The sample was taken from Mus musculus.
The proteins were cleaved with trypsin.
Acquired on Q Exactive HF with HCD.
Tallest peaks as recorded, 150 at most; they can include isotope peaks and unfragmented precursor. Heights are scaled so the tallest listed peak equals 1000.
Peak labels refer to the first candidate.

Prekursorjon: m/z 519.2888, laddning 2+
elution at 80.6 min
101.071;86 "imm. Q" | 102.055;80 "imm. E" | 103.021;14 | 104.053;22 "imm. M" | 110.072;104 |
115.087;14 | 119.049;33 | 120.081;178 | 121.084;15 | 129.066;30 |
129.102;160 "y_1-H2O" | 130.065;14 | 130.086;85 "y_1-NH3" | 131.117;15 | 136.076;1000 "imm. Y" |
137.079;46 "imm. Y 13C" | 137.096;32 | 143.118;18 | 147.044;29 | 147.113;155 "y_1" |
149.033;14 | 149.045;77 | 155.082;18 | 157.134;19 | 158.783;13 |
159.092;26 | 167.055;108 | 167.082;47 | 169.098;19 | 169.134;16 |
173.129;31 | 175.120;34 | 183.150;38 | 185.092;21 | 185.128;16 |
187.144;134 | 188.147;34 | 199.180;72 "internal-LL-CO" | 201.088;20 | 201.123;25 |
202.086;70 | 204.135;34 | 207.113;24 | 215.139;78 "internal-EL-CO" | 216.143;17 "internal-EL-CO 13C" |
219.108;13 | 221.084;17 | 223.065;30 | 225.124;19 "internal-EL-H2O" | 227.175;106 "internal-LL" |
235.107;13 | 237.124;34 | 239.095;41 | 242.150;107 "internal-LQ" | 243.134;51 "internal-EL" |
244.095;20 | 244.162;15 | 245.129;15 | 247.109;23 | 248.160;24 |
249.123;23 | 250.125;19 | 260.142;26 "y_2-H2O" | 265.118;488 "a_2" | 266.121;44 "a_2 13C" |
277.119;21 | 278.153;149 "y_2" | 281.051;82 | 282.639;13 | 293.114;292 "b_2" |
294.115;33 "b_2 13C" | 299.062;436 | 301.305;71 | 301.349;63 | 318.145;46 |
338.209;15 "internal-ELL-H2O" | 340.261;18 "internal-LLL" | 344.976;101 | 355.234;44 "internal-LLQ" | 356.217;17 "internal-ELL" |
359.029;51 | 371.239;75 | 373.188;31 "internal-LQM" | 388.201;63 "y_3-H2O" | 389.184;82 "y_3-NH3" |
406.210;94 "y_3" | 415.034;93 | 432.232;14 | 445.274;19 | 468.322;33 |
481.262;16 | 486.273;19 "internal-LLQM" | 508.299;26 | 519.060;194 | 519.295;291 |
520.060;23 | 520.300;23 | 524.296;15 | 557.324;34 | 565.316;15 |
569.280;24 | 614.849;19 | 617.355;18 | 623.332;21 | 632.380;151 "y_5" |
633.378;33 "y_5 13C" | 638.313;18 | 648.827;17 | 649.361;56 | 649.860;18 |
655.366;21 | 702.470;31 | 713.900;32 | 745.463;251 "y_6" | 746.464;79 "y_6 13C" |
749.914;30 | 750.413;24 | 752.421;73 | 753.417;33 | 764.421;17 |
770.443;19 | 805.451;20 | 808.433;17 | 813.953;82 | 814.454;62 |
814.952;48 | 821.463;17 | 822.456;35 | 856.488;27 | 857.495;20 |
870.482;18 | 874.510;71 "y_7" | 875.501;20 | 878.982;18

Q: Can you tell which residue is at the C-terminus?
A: K (lysine).

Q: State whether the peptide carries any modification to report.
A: No reportable modification.

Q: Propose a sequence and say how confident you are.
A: YELLLQMK (prob. 99%)

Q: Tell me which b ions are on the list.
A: b2.